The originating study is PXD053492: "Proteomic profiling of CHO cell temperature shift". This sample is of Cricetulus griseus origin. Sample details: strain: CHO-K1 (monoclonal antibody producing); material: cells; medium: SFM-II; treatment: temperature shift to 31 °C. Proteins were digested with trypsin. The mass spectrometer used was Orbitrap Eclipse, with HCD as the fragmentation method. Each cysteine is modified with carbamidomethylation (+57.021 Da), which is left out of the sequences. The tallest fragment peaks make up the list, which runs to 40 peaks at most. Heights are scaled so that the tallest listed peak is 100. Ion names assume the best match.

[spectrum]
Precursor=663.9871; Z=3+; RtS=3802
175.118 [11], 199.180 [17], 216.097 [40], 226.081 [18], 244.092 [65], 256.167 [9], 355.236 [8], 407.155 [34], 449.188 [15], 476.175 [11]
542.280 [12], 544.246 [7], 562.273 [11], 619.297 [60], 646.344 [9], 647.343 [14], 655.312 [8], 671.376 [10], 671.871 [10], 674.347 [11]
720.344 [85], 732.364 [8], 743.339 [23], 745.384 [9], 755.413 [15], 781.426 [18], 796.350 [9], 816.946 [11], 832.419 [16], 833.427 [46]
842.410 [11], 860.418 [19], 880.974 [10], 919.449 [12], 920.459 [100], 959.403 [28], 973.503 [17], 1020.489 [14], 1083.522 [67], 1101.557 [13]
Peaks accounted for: b7 = 743.34 | y8 = 832.42 | y10 = 1020.49 | y9 = 919.45 | b8 = 842.41 | y6 = 674.35 | y7 = 745.38 | b5 = 544.25
Peptide candidates:
#1 SPMVEQAVQTSSADNLNAK (90%)
PTMs: none | Calculated mass: 1988.9473 Da | Precursor error: -3.9 ppm | Bond coverage: 8 of 18 | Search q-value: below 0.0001 | Precursor neutral mass: 1988.939 Da | Order not shown by the fragments: S1-E5, Q6-A7, D14-K19